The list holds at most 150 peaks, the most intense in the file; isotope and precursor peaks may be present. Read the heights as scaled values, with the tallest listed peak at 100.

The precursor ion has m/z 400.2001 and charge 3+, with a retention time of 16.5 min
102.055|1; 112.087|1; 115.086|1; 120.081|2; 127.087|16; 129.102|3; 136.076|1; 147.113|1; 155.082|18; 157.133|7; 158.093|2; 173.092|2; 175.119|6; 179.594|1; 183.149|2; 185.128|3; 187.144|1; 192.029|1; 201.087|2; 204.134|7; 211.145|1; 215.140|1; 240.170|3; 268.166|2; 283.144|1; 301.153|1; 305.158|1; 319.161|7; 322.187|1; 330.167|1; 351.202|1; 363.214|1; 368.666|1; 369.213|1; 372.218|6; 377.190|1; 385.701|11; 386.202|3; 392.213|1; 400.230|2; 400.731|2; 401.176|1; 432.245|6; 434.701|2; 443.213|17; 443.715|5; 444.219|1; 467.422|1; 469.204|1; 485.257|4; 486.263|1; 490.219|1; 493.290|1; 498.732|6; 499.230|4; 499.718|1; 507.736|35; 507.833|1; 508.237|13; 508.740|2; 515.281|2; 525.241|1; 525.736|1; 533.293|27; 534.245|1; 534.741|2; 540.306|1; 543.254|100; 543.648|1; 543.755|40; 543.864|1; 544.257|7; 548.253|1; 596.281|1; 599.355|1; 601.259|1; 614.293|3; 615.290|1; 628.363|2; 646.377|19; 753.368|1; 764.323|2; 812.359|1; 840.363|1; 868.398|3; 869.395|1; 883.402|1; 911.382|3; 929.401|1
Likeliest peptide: LAEDREYFR
Conf.: confident
Mods: none
Chemical formula: C53H79N15O17
Theoretical neutral mass: 1197.5778 Da
Mass error: +0.5 ppm
Matched intensity: 64%
Bonds covered: 7 of 8
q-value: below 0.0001
Neutral mass: 1197.578 Da
Marked peaks: 102.055 -> imm. E, 112.087 -> imm. R-NH3, 120.081 -> imm. F, 136.076 -> imm. Y, 157.133 -> a2, 158.093 -> y1-NH3, 173.092 -> internal AE-CO, 175.119 -> y1, 185.128 -> b2, 201.087 -> internal AE, 305.158 -> y2-NH3, 322.187 -> y2, 377.190 -> y5-NH3(2+), 385.701 -> y5(2+), 386.202 -> y5(2+) M+1, 401.176 -> internal EDR, 434.701 -> y6-NH3(2+), 443.213 -> y6(2+), 443.715 -> y6(2+) M+1, 444.219 -> y6(2+) M+2, 498.732 -> y7-H2O(2+), 499.230 -> y7-H2O(2+) M+1, 507.736 -> y7(2+), 508.237 -> y7(2+) M+1, 508.740 -> y7(2+) M+2, 534.245 -> y8-H2O(2+), 534.741 -> y8-NH3(2+), 543.254 -> y8(2+), 543.755 -> y8(2+) M+1, 544.257 -> y8(2+) M+2, 596.281 -> y4-H2O, 614.293 -> y4, 753.368 -> y5-NH3, 868.398 -> y6-NH3, 869.395 -> y6-NH3 M+1
Likely also present: GPITLDGK [z=2] - 147.113 -> y1, 155.082 -> b2, 204.134 -> y2, 268.166 -> b3, 319.161 -> y3, 369.213 -> b4, 432.245 -> y4, 533.293 -> y5, 646.377 -> y6

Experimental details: The sample comes from Akkermansia muciniphila ATCC BAA-835. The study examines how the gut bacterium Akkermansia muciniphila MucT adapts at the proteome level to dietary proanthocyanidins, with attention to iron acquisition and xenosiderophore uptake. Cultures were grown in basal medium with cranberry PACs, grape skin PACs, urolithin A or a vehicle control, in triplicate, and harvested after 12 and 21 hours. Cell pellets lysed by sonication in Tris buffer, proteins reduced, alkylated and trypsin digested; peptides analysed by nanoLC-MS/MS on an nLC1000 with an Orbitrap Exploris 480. The sample: strain: MucT (ATCC BAA-835); material: cells; medium: basal medium; treatment: vehicle control; time: 12 h. The digest was prepared with trypsin. Instrument: Orbitrap Exploris 480 (fragmentation by HCD).